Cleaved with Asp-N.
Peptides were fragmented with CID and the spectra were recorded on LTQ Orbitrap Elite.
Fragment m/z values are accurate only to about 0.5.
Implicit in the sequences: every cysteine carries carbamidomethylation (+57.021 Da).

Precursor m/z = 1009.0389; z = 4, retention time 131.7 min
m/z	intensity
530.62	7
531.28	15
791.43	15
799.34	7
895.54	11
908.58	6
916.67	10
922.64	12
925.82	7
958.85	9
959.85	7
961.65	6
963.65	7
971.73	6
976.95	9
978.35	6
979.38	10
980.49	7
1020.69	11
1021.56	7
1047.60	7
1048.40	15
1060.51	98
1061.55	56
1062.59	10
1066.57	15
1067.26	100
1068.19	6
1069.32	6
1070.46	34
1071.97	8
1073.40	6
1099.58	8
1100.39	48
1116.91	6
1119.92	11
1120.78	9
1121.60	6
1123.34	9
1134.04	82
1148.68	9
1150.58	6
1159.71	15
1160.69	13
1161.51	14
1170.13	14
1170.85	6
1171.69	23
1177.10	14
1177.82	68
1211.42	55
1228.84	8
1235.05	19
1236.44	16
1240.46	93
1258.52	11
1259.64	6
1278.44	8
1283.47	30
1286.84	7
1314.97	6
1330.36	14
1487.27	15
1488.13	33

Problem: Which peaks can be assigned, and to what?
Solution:
mz,ion
791.43,y6
958.85,b26^3
963.65,y8
1060.51,y9
1061.55,y9 iso1
1067.26,y28^3
1100.39,y29^3
1134.04,y30^3
1148.68,y20^2
1159.71,y10
1160.69,y10 iso1
1240.46,y33^3
1258.52,y11
1259.64,y11 iso1
1283.47,y22^2
1314.97,b24^2
1487.27,b27^2

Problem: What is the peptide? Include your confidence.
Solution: DAESTMTVGTYLAQRLVEIGIKNHFVVPGDYNLRLL (prob. 99%)

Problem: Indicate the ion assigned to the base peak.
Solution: m/z 1067.26 is due to y28^3, that is, the last 28 residues (GTYLAQRLVEIGIKNHFVVPGDYNLRLL), charge 3+.